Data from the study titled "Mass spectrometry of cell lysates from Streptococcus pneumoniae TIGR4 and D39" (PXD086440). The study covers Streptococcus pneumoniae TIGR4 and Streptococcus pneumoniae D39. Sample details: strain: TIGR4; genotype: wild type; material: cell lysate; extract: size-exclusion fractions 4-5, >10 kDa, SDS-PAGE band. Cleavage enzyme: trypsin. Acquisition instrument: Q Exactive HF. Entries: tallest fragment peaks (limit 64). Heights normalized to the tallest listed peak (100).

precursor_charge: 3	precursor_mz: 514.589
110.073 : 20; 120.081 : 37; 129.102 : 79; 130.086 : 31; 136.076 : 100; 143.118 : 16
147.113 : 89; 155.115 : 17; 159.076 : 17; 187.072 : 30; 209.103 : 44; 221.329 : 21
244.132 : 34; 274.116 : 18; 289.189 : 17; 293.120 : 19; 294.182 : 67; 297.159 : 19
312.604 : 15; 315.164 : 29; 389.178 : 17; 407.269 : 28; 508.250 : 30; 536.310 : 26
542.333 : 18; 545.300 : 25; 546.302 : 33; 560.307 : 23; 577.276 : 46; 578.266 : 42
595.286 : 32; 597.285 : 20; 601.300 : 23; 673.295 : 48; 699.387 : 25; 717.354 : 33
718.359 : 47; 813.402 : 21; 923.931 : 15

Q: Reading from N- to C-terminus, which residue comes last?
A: It is lysine (K).

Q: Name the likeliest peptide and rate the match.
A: KDAVGEENYEIFK
Probability: 99%
Also possible: none close

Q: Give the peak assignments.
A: Y immonium = 136.08, y1 = 147.11, y1-H2O = 129.10, y2 = 294.18, F immonium = 120.08, b2 = 244.13, y1-NH3 = 130.09, b3 = 315.16, y3 = 407.27, y4 = 536.31, y6 = 813.40, b3-H2O = 297.16
Another precursor seems to contribute: HALDASILGDAGQAAK/3 at m/z 513.27, with b2 = 209.10, y3 = 289.19, b5 = 508.25, b6 = 595.29, y8 = 717.35